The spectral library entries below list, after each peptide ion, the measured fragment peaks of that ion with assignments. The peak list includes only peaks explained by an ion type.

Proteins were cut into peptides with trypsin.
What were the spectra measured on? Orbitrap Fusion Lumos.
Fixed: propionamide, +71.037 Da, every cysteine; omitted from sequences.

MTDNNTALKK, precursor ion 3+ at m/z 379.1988
> 129.102 100 [y1-H2O+]
> 147.113 33 [y1+]
> 275.209 33 [y2+]
> 459.332 27 [y4+]
> 130.086 23 [y1-NH3+]
> 388.293 21 [y3+]
> 788.462 16 [y7+]
> 205.101 15 [a2+]
> 560.379 14 [y5+]
> 771.436 10 [y7-NH3+]
> 674.423 10 [y6+]
> 257.198 9 [y2-H2O+]
> 233.096 7 [b2+]
> 287.134 6 [NTA internal]
> 443.739 6 [y8-NH3++]
> 401.177 5 [NNTA internal]
> 400.219 4 [NTAL internal]
> 657.396 4 [y6-NH3+]
> 258.180 4 [y2-NH3+]
> 286.179 4 [TAL internal]
> 215.085 3 [b2-H2O+]
Estimated confidence: high, 99%